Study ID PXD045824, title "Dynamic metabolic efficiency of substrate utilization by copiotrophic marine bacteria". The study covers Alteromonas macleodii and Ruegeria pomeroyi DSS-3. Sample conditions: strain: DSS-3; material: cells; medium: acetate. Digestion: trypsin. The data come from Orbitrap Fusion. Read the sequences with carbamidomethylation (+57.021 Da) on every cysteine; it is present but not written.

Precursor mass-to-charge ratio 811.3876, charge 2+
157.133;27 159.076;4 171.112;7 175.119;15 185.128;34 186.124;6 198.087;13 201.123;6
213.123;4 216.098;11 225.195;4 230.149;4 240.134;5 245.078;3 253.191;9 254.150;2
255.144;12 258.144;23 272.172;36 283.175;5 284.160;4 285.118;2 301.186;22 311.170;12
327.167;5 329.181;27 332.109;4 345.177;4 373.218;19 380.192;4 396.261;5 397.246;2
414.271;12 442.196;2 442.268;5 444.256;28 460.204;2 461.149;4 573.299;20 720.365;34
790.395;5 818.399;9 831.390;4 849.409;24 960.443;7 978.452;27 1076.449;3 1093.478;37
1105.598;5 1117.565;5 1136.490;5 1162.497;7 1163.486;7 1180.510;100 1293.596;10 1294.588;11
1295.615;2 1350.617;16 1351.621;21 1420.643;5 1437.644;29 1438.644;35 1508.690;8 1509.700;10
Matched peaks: 175.119 [y1]; 272.172 [y2]; 373.218 [y3]; 444.256 [y4]; 573.299 [y5]; 720.365 [y6]; 849.409 [y7]; 978.452 [y8]; 1093.478 [y9]; 1180.510 [y10]; 1293.596 [y11]; 1437.644 [y13]; 1508.690 [y14]; 185.128 [b2]; 329.181 [b4]; 442.268 [b5]; 255.144 [y2-NH3]; 960.443 [y8-H2O]; 1076.449 [y9-NH3]; 1162.497 [y10-H2O]; 1163.486 [y10-NH3]; 254.150 [b3-H2O]; 311.170 [b4-H2O]; 157.133 [a2]; 301.186 [a4]; 414.271 [a5]; 159.076 [internal AS]; 171.112 [internal GL]; 198.087 [internal ASG-H2O]; 201.123 [internal LS]; 216.098 [internal ASG]; 240.134 [internal SGL-H2O]; 245.078 [internal DE]; 258.144 [internal SGL]; 332.109 [internal SDE]; 345.177 [internal SGLS]; 461.149 [internal SDEE]; 1294.588 [y11 isotope]; 1438.644 [y13 isotope]; 1509.700 [y14 isotope]
Candidate peptides:
  IASGLSDEEFEATPR (prob. 0.99)
Modifications: none
Mass error: -1.5 ppm
Bonds covered: 13 of 14
Source protein: Methyltransferase (SPO2750, Q5LPU9)
Organism: Ruegeria pomeroyi
Observed mass: 1620.761 Da
Stretches of unproven order: S3-G4